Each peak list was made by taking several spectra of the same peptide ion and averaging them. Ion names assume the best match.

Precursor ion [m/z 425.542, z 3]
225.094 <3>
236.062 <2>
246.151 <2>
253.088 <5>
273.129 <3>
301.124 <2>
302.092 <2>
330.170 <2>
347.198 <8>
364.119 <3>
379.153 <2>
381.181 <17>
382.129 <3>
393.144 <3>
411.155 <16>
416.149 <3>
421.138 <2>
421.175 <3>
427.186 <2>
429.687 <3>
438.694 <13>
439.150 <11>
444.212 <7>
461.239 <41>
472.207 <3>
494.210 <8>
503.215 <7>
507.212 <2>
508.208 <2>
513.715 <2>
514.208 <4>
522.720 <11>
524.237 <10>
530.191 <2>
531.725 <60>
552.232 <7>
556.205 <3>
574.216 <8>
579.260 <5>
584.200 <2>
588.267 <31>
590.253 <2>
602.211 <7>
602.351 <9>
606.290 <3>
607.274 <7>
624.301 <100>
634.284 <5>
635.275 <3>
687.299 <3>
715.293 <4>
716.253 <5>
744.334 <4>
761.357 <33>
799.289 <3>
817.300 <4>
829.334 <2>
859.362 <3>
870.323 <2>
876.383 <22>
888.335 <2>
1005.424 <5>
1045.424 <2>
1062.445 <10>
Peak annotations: 246.15 [y2 +AR], 347.20 [y3 +T], 461.24 [y4 +N], 624.30 [y5 +Y], 761.36 [y6 +H], 381.18 [y6++], 876.38 [y7 +D], 438.69 [y7++], 1005.42 [y8 +E], 503.22 [y8++], 1062.45 [y9 +G], 531.73 [y9++], 588.27 [y10++ +L], 330.17 [y3-NH3], 444.21 [y4-NH3], 606.29 [y5-H2O], 607.27 [y5-NH3], 744.33 [y6-NH3], 859.36 [y7-NH3], 429.69 [y7-H2O++], 494.21 [y8-H2O++], 1045.42 [y9-NH3], 522.72 [y9-H2O++], 579.26 [y10-H2O++], 225.09 [internal DH-CO], 253.09 [internal DH], 273.13 [internal HY-CO], 301.12 [internal HY], 302.09 [internal GED], 364.12 [internal EDH-H2O], 379.15 [internal YNT], 382.13 [internal EDH], 416.15 [internal DHY], 439.15 [internal GEDH], 530.19 [internal DHYN]
Top hit: VLGEDHYNTAR 0.99
Modified residues: none
Elemental formula: C54H83N17O19
Calculated monoisotopic mass: 1273.6051 Da
Explained intensity: 79%
Bond coverage: 9 of 10
Organism: Zea mays

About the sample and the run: The biological source of the sample is Zea mays. Frag. method: CID.